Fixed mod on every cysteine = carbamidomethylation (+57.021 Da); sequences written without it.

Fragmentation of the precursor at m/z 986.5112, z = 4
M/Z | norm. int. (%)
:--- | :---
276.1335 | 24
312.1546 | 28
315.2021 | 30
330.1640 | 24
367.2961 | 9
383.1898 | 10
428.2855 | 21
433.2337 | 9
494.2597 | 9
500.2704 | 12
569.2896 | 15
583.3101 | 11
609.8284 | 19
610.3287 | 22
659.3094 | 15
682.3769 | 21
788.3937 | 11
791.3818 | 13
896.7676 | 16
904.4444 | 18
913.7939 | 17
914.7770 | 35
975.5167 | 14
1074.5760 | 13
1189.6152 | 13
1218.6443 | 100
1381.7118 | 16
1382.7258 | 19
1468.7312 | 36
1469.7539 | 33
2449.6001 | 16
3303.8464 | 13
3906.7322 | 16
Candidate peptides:
- VTEVASLFQVDPVSM[Oxidation]LLSNSIDISYPDVENHVLPAK (prob. 90%)
Chemical formula: C176H280N42O58S | Calculated monoisotopic mass: 3941.9972 Da | Bond coverage: 10 of 35 | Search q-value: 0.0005 | Order not shown by the fragments: V1-E3, V4-A5, S6-Q9, P12-I23, P26-V32, P34-K36
Annotation: 315.2021 = y3; 428.2855 = y4; 1218.6443 = y11; 609.8284 = y11(2+); 1381.7118 = y12; 1468.7312 = y13; 330.1640 = b3; 500.2704 = b5; 975.5167 = b9; 1074.5760 = b10; 1189.6152 = b11; 312.1546 = b3-H2O; 569.2896 = b6-H2O; 682.3769 = b7-H2O; 276.1335 = int(FQ); 610.3287 = y11(2+)+i; 1382.7258 = y12+i

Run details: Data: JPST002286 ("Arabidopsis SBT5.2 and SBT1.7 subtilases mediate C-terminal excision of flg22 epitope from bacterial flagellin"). Recorded for this sample: organism: Arabidopsis thaliana; strain: Columbia; material: native 2D gel piece of submerged culture medium; genotype: wild type; medium: B5 liquid medium with 1% sucrose; extract: in-gel Lys-C/trypsin digest; in-gel activity: highest active spot. The peptides result from digestion with trypsin. Instrument used: Q Exactive. Fragmentation used: HCD.